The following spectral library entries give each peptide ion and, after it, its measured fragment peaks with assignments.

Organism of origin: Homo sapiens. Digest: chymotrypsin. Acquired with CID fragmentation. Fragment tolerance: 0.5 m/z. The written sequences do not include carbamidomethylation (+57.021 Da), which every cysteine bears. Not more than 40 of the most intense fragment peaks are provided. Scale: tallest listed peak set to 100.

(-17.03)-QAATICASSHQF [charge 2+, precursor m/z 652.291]
337.1,16 "b4-H2O";
355.2,21 "b4";
450.3,48 "b5-H2O";
468.3,33 "b5";
513.3,13;
518.3,16 "y4";
525.8,18 "y9²⁺";
561.2,14;
569.6,20;
586.3,18;
591.4,21;
592.2,13;
605.3,40 "y5";
606.4,14 "y5+i";
608.3,15;
611.6,14;
625.8,37;
628.3,15 "b6";
629.4,15;
634.5,63;
640.2,39;
643.2,59 "p-H2O²⁺";
644.0,54;
676.3,22 "y6";
699.4,25 "b7";
784.6,24;
813.7,52;
814.5,14;
819.3,22 "y7-NH3";
836.4,100 "y7";
837.3,31 "y7+i";
878.1,19;
886.1,18;
887.2,92;
888.0,26;
895.2,32;
896.0,14;
949.4,22 "y8";
1010.4,14 "b10";
1138.5,16 "b11"
P(correct): 99%